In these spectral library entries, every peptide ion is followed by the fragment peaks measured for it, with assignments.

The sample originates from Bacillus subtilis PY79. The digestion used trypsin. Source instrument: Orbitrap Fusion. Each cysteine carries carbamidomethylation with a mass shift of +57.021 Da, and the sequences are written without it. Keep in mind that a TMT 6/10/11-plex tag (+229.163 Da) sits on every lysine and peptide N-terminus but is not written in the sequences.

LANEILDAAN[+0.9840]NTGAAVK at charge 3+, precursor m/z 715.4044
102.055	2	imm(E)
110.072	1	?
159.077	3	TG internal
176.160	2	?
178.230	4	?
184.072	1	?
185.056	1	?
187.072	3	DA internal
216.098	2	NT internal
229.119	5	LD internal
230.078	5	N[+0.9840]N internal
230.114	1	TGA internal
230.171	16	cleaved tag
256.093	1	?
258.109	1	DAA internal
259.266	41	?
300.156	2	LDA internal
301.115	2	AN[+0.9840]N internal
313.116	2	N[+0.9840]NT-H2O internal
315.260	3	a1
331.126	2	N[+0.9840]NT internal
342.204	2	ILD internal
343.255	9	b1
376.277	39	y1
414.293	8	b2
424.148	1	?
475.346	28	y2
500.341	1	a3
505.320	1	?
528.336	15	b3
546.383	31	y3
617.421	11	y4
629.384	13	a4
640.352	3	b4-NH3
642.379	1	?
657.380	100	b4
674.442	27	y5
687.354	3	?
707.407	1	?
707.431	3	?
724.460	4	?
742.468	8	a5
752.455	2	b5-H2O
753.443	3	b5-NH3
757.476	1	y6-H2O
770.464	58	b5
775.490	16	y6
801.398	6	?
855.555	1	a6
871.519	2	y7-H2O
883.548	16	b6
889.533	6	y7
900.574	1	?
969.523	1	?
981.556	2	b7-NH3
986.550	2	y8-H2O
987.538	3	y8-NH3
998.574	44	b7
1004.561	8	y8
1041.616	2	a8
1069.613	15	b8
1075.596	3	y9
1140.650	7	b9
1255.677	2	b10
Chance of being right: 0.99

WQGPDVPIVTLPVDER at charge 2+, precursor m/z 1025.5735
110.071	2	?
120.081	3	?
136.076	2	?
158.093	2	y1-NH3
169.134	3	VP-CO internal
175.119	17	y1
176.160	9	?
178.232	6	?
183.149	6	PI-CO internal
188.160	7	?
197.129	2	VP internal
211.144	7	PI internal
213.087	2	PD internal
230.171	61	cleaved tag
248.181	2	?
259.267	100	?
270.109	3	GPD internal
286.152	2	y2-H2O
287.136	4	y2-NH3
304.162	51	y2
310.213	5	VPI internal
312.156	5	PDV internal
358.266	2	?
376.277	9	?
386.261	7	?
388.256	11	a1
393.251	6	?
402.163	2	y3-NH3
411.262	3	PIVT internal
416.251	22	b1
419.190	2	y3
433.278	3	?
452.216	2	?
505.321	3	?
506.332	2	?
516.315	5	a2
534.341	3	?
544.310	17	b2
565.285	4	?
582.384	3	?
598.285	5	y5-NH3
601.332	8	b3
615.312	10	y5
683.430	4	?
728.396	4	y6
741.426	3	?
813.412	45	b5
829.445	3	y7
865.392	9	?
884.487	4	a6
912.480	20	b6
926.552	2	?
928.515	4	y8
942.644	5	?
959.619	4	?
979.478	4	?
1056.727	2	?
1092.563	3	?
1122.619	5	b8
1138.650	15	y10
1237.719	14	y11
1355.847	3	?
1507.824	3	?
1986.082	5	?
Chance of being right: 0.90